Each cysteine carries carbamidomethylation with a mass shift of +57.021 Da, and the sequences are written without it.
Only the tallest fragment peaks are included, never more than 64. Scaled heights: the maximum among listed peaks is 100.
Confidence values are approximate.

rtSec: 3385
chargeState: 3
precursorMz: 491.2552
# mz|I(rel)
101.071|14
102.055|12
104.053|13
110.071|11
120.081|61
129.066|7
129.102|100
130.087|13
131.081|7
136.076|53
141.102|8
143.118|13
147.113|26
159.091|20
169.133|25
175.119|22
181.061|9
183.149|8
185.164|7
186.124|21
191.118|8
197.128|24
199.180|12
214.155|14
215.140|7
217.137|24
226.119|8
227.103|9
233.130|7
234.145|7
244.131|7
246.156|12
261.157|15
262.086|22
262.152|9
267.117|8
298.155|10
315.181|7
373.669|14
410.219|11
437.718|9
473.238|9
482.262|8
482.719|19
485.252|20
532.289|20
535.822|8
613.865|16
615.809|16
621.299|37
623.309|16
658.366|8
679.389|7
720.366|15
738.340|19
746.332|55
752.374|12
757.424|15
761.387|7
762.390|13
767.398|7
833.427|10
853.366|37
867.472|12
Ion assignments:
175.119  y1+ +R
746.332  y6+
373.669  y6++
437.718  y7++ +K
615.809  y10++ +GLW
101.071  a1+
214.155  a2+
485.252  prec-H2O+++
102.055  Imm-E
159.091  Imm-W
Call: QIGLWKPEDTER
Est. probability: 90%
Elemental formula: C65H102N18O21
Monoisotopic mass: 1470.7467 Da
Precursor error: -2.0 ppm
Bond coverage: 4 of 11
Order taken from the database: Q1-I2, G3-W5, P7-E11

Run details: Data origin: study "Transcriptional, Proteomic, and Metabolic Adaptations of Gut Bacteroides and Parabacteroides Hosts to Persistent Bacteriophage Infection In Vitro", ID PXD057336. Peptides were generated by digestion with trypsin. The mass spectrometer used was Orbitrap Exploris 480, with HCD as the fragmentation method.